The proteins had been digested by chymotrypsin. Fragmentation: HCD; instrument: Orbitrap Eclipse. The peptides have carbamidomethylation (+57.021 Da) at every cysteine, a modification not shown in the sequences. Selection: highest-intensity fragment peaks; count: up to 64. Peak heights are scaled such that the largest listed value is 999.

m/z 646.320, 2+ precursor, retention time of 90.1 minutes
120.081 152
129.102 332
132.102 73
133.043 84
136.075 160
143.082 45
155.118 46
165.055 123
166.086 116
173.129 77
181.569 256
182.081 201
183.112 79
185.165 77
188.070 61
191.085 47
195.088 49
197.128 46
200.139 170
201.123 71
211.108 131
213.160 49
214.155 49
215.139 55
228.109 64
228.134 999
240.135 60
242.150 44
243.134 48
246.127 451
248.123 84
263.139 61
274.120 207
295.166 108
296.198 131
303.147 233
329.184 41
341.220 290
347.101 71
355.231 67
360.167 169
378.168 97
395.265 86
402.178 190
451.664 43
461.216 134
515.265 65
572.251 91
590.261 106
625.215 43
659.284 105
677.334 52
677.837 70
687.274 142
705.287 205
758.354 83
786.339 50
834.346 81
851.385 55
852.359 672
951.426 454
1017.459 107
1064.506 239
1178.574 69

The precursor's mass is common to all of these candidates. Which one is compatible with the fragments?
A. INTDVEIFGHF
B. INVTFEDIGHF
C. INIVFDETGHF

C, namely INIVFDETGHF. b and y ions matched in the spectrum: 6 for A, 5 for B and 11 for C.

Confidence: 99%
Assignments: 120.081 imm F, 166.086 y1, 185.165 IV-CO internal, 195.088 GH internal, 200.139 a2, 211.108 b2-NH3, 213.160 IV internal, 228.134 b2, 303.147 y2, 341.220 b3, 360.167 y3, 461.216 y4, 572.251 y5-H2O, 590.261 y5, 687.274 y6-H2O, 705.287 y6, 834.346 y7-H2O, 852.359 y7, 951.426 y8, 1064.506 y9